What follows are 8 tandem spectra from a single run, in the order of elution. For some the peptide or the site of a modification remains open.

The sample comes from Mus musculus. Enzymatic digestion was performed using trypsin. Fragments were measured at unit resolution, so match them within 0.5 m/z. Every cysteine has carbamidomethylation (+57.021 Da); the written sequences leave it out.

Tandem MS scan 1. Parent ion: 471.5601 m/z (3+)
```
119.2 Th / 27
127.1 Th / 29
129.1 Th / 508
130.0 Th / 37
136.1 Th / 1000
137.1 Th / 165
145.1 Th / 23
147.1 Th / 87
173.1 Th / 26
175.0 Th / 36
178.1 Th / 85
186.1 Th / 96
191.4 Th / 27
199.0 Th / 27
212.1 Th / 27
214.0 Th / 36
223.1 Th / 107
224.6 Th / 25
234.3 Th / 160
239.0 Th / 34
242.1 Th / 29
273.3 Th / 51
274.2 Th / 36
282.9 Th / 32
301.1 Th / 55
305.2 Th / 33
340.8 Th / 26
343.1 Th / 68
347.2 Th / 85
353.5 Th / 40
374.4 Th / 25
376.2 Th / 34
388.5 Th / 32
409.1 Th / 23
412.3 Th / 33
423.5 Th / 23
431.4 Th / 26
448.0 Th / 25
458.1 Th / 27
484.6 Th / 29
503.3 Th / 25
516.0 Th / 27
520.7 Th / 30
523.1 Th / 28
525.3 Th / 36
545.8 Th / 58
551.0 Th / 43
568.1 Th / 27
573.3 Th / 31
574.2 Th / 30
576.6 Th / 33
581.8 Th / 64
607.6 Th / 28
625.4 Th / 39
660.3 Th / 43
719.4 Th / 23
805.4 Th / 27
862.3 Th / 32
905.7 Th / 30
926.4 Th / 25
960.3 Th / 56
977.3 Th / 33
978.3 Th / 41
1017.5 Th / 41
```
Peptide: YSGKDGNN[+0.9840]TQLSK (low, 45%); alternatively YSGKDGN[+0.9840]NTQLSK (low, 45%); alternatively YSGKDGNNTQ[+0.9840]LSK (very low, 5%)
Annotated peaks under the best match:
| m/z | ion |
|---|---|
| 129.1 | y1-H2O |
| 136.1 | imm Y |
| 147.1 | y1 |
| 223.1 | a2 |
| 234.3 | y2 |
| 347.2 | y3 |
| 805.4 | y7 |
| 862.3 | y8 |

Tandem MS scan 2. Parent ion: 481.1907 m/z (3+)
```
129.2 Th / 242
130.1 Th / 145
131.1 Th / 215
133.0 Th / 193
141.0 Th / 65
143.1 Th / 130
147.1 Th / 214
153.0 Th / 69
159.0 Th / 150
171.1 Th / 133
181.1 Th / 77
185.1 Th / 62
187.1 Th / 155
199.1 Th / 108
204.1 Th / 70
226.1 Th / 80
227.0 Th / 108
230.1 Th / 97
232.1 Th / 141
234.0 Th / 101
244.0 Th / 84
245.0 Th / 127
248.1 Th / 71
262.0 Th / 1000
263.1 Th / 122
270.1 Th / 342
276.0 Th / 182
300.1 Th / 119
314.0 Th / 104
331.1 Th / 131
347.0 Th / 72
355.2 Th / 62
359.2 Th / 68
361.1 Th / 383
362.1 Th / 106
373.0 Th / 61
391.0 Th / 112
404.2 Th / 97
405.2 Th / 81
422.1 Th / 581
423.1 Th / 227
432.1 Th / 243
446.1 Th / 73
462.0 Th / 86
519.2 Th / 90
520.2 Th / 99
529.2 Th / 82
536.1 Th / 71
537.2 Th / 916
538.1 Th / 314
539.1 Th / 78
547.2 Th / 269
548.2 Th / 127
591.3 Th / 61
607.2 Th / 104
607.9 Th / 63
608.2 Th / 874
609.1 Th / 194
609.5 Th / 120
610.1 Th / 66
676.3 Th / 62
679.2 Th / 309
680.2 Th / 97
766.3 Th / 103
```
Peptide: not identified

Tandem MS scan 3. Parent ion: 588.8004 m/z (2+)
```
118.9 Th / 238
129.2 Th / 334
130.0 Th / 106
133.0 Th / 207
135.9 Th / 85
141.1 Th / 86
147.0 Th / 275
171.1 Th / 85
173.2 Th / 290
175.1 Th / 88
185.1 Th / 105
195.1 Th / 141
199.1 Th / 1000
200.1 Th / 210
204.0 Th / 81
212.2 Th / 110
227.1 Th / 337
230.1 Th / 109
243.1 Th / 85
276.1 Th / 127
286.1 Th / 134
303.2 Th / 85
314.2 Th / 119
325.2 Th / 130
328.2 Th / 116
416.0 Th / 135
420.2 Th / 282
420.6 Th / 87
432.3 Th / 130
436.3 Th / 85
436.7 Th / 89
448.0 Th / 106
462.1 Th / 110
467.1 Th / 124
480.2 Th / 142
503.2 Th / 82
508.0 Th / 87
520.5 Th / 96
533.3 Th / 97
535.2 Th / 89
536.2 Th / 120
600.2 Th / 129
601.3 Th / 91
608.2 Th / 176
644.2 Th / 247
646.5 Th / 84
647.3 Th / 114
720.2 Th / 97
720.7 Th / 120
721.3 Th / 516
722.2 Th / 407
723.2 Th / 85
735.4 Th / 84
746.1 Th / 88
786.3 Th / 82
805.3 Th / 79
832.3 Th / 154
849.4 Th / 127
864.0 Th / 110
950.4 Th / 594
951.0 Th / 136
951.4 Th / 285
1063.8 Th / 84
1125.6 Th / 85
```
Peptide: LITQGEN[+0.9840]CIK (very high, 98%)
Annotated peaks:
| m/z | ion |
|---|---|
| 129.2 | y1-H2O |
| 147.0 | y1 |
| 199.1 | a2 |
| 227.1 | b2 |
| 243.1 | y2-NH3 |
| 328.2 | b3 |
| 420.2 | y3 |
| 535.2 | y4 |
| 647.3 | y5-NH3 |
| 721.3 | y6 |
| 832.3 | y7-NH3 |
| 849.4 | y7 |
| 950.4 | y8 |

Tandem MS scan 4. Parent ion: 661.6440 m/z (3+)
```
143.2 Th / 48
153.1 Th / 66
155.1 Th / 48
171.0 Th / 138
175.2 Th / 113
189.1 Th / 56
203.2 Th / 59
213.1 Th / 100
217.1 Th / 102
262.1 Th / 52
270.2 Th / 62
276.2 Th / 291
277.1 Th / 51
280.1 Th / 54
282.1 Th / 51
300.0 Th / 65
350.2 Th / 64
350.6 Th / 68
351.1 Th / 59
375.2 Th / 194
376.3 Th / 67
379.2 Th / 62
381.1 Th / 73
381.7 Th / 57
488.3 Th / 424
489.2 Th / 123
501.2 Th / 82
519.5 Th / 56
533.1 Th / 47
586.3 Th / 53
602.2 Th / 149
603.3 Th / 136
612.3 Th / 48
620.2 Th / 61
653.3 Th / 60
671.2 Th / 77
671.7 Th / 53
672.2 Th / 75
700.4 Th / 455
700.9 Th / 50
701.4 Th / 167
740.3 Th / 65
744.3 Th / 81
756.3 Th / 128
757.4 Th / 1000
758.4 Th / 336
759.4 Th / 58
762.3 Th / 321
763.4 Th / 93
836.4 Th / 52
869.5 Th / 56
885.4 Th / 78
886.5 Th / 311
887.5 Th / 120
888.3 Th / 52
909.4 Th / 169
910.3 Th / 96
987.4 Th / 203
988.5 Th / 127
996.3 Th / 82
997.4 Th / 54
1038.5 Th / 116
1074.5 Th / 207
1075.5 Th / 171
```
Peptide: AADKDTCFSTEGPN[+0.9840]LVTR (high, 90%)
Annotated peaks:
| m/z | ion |
|---|---|
| 143.2 | b2 |
| 175.2 | y1 |
| 276.2 | y2 |
| 350.6 | y6++ |
| 375.2 | y3 |
| 376.3 | y3 isotope |
| 379.2 | y7++ |
| 381.7 | b7++ |
| 488.3 | y4 |
| 489.2 | y4 isotope |
| 501.2 | b5 |
| 586.3 | y5-NH3 |
| 602.2 | b6 |
| 700.4 | y6 |
| 744.3 | b7-H2O |
| 757.4 | y7 |
| 758.4 | y7 isotope |
| 762.3 | b7 |
| 763.4 | b7 isotope |
| 869.5 | y8-NH3 |
| 886.5 | y8 |
| 887.5 | y8 isotope |
| 909.4 | b8 |
| 910.3 | b8 isotope |
| 987.4 | y9 |
| 988.5 | y9 isotope |
| 996.3 | b9 |
| 997.4 | b9 isotope |
| 1074.5 | y10 |
| 1075.5 | y10 isotope |

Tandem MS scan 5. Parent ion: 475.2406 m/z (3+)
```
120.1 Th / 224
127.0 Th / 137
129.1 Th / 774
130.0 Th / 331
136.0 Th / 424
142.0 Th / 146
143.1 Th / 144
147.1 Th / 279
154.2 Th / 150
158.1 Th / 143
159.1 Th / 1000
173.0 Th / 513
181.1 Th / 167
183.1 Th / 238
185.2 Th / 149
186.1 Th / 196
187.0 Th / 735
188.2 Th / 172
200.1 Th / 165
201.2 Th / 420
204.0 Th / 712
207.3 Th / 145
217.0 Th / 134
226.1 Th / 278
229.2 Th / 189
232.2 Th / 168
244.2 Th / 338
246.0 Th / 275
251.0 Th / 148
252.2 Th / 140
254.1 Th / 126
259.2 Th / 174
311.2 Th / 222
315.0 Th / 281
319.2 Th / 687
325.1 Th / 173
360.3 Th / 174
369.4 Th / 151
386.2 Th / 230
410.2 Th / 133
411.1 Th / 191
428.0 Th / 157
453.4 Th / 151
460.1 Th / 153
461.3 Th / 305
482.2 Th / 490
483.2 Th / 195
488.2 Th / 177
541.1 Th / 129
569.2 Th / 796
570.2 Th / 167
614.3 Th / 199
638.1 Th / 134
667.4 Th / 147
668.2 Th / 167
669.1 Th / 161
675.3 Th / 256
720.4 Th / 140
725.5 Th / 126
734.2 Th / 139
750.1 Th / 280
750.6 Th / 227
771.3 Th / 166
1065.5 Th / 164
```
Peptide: SVQAIDAAVSYN[+0.9840]GK (very high, 99%)
Annotated peaks:
| m/z | ion |
|---|---|
| 129.1 | y1-H2O |
| 136.0 | imm Y |
| 147.1 | y1 |
| 159.1 | a2 |
| 186.1 | y2-H2O |
| 187.0 | b2 |
| 204.0 | y2 |
| 315.0 | b3 |
| 319.2 | y3 |
| 386.2 | b4 |
| 428.0 | b9++ |
| 482.2 | y4 |
| 483.2 | y4 isotope |
| 569.2 | y5 |
| 570.2 | y5 isotope |
| 614.3 | b6 |
| 668.2 | y6 |

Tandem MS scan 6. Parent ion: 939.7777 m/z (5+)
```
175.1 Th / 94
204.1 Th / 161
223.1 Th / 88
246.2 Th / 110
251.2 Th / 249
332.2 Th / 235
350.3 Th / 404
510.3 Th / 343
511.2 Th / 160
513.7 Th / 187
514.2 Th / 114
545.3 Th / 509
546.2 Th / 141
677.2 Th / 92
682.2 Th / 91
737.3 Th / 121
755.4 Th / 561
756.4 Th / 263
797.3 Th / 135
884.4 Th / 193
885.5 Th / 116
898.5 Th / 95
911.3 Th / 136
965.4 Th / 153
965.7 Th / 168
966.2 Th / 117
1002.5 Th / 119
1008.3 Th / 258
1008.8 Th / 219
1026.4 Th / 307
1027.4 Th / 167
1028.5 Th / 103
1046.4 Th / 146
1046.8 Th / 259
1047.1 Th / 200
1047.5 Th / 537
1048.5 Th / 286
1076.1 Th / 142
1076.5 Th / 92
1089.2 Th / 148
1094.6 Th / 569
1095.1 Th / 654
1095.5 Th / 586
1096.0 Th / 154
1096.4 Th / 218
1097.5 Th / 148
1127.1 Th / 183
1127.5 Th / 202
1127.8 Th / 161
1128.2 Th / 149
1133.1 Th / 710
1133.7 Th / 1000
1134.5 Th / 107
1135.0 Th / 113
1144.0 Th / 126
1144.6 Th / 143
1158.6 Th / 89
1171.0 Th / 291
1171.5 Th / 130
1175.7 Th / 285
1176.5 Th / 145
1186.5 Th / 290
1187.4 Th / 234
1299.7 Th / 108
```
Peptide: HLVCN[+0.9840]GDNDCLDGSDESDCEDVRVTEDDCHQYEPIPGSER (high, 95%)
Annotated peaks:
| m/z | ion |
|---|---|
| 175.1 | y1 |
| 223.1 | a2 |
| 251.2 | b2 |
| 332.2 | b3-H2O |
| 350.3 | b3 |
| 510.3 | b4 |
| 513.7 | b9++ |
| 545.3 | y5 |
| 546.2 | y5 isotope |
| 682.2 | b6 |
| 755.4 | y7 |
| 756.4 | y7 isotope |
| 797.3 | b7 |
| 884.4 | y8 |
| 885.5 | y8 isotope |
| 911.3 | b8 |
| 965.4 | y24+++ |
| 1026.4 | b9 |
| 1027.4 | b9 isotope |
| 1046.8 | y26+++ |
| 1047.5 | y9 |
| 1048.5 | y9 isotope |
| 1094.6 | y28+++ or y18++ |
| 1133.1 | y29+++ |
| 1144.0 | y19++ |
| 1158.6 | y10-NH3 |
| 1175.7 | y10 |
| 1176.5 | y10 isotope |
| 1186.5 | b10 |
| 1187.4 | b10 isotope |
| 1299.7 | b11 |

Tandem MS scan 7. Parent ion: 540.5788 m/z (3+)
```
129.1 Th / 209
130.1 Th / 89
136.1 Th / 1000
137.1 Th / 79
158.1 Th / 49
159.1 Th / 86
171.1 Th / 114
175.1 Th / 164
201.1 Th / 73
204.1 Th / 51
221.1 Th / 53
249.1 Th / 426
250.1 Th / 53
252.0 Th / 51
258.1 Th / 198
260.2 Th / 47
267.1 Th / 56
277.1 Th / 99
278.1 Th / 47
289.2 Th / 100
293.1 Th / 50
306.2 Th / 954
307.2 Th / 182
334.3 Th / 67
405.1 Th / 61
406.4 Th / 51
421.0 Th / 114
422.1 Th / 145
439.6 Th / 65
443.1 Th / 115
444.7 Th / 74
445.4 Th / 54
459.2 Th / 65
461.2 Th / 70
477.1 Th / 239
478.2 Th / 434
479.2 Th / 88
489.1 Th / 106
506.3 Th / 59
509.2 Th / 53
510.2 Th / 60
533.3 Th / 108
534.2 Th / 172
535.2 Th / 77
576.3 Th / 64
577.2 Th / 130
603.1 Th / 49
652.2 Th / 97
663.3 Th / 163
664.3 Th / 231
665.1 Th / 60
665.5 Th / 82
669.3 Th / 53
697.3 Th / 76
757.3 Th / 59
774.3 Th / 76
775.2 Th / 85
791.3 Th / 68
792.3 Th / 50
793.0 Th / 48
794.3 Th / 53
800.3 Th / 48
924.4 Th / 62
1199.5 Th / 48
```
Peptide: YLGAEYMQSVGN[+0.9840]MR (very high, 98%)
Annotated peaks:
| m/z | ion |
|---|---|
| 136.1 | imm Y |
| 158.1 | y1-NH3 |
| 175.1 | y1 |
| 249.1 | a2 |
| 277.1 | b2 |
| 289.2 | y5++ or y2-NH3 |
| 306.2 | y2 |
| 334.3 | b3 |
| 405.1 | b4 |
| 421.0 | y3 |
| 461.2 | y4-NH3 |
| 478.2 | y4 |
| 479.2 | y4 isotope |
| 506.3 | a5 |
| 534.2 | b5 |
| 535.2 | b5 isotope |
| 577.2 | y5 |
| 663.3 | y12-H2O++ |
| 664.3 | y6 |
| 665.1 | y6 isotope |
| 669.3 | a6 |
| 697.3 | b6 |
| 774.3 | y7-H2O |
| 775.2 | y7-NH3 |
| 1199.5 | b11 |

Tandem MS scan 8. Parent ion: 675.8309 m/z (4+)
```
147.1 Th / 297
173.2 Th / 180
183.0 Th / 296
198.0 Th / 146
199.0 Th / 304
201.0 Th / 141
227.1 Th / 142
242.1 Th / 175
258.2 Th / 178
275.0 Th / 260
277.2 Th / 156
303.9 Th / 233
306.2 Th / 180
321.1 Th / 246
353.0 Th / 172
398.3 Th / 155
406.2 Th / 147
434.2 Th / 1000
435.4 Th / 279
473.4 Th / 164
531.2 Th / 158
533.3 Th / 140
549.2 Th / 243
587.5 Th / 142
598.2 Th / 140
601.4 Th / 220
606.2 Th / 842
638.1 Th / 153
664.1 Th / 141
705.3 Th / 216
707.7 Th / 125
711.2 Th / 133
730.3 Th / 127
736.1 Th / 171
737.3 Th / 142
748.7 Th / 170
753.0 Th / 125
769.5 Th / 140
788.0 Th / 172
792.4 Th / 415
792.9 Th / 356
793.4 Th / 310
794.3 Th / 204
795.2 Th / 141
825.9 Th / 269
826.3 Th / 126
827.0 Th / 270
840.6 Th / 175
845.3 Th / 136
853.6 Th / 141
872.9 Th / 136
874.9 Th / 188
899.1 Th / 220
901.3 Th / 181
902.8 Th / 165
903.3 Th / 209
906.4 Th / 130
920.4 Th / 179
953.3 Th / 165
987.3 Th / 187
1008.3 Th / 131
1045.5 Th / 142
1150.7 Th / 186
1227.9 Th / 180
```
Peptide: LPEGTTPEKYLGAEYMQSVGN[+0.9840]MRK (moderate, 75%); alternatively LPEGTTPEKYLGAEYMQSVGNMR[+0.9840]K (very low, 25%)
Annotated peaks under the best match:
| m/z | ion |
|---|---|
| 147.1 | y1 |
| 183.0 | a2 |
| 199.0 | b4++ |
| 434.2 | y3 |
| 435.4 | y3 isotope |
| 531.2 | y4-H2O |
| 549.2 | y4 |
| 606.2 | y5 |
| 705.3 | y6 |
| 707.7 | y12++ |
| 792.4 | y7 |
| 792.9 | y14++ |
| 825.9 | b15++ |
| 874.9 | y15++ |
| 920.4 | y8 |